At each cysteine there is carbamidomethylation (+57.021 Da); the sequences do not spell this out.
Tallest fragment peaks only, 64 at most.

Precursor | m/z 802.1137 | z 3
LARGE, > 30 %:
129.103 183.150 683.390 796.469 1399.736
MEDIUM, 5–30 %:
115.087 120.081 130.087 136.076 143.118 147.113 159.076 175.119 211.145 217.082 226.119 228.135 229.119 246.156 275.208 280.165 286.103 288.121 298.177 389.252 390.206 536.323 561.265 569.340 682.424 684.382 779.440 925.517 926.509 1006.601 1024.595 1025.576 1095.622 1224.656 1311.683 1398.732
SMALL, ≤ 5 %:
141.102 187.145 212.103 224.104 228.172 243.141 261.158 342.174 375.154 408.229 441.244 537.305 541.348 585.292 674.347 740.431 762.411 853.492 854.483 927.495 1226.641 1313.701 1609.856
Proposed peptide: none found

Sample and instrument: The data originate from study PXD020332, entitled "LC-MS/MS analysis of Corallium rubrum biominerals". Species of origin: Corallium rubrum. Recorded for this sample: material: axial skeleton; extract: soluble organic matrix (acetic acid soluble); setting: aquarium-cultured colonies, 18 °C seawater. The enzyme used for digestion was trypsin. The mass spectrometer was Q Exactive HF.